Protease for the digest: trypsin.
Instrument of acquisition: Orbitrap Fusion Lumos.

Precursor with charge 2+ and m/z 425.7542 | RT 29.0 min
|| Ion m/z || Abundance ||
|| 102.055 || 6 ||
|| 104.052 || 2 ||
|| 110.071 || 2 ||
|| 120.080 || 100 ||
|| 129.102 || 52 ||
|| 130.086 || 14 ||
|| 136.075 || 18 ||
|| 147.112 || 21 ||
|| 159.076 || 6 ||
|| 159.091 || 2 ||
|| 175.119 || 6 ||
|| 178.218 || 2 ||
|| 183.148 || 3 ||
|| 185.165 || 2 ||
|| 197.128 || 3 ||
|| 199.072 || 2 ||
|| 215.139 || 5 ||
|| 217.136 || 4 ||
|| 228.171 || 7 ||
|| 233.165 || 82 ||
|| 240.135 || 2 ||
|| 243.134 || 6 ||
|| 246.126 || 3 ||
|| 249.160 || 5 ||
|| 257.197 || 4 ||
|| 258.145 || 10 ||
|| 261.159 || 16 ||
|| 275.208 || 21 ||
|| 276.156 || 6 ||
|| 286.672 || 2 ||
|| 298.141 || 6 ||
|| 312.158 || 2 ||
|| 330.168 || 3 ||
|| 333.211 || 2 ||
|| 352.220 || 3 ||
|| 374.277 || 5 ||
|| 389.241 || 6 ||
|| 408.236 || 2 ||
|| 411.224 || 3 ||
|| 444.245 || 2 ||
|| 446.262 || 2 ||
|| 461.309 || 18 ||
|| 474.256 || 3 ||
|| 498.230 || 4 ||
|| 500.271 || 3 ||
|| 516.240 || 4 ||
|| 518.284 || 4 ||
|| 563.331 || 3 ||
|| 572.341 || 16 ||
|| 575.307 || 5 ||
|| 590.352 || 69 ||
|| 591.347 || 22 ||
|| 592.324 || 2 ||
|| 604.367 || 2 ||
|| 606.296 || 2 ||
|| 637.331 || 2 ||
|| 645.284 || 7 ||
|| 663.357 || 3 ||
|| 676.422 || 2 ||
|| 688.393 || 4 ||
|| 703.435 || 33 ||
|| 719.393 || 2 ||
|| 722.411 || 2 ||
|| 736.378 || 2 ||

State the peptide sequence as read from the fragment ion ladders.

The 2+ precursor ion, m/z 425.7542, has neutral mass 849.494 Da.

y series, read from the C-terminus, beginning at water plus a proton (19.018):
y1 147.112: +128.094 = K
y2 275.208: +128.096 = K
y3 374.277: +99.069 = V
y4 461.309: +87.032 = S
y5 590.352: +129.043 = E
y6 703.435: +113.083 = L/I
How far from the last y ion to MH+? 147.07 = F

Assigned peptide FLESVKK, theoretical mass 849.496 Da. Caveat: nothing in these steps tells L from I.

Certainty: firm, 99%
Explained peaks:
102.06	Imm-E
120.08	Imm-F
129.10	y1-18
130.09	y1-17
147.11	y1
215.14	int. LE-28
228.17	int. VK
233.17	a2
243.13	int. LE
257.20	y2-18
261.16	b2
275.21	y2
286.67	y5-18^2+
312.16	int. LES-18
330.17	int. LES
352.22	y6^2+
374.28	y3
444.25	int. ESVK
461.31	y4
572.34	y5-18
590.35	y5
703.44	y6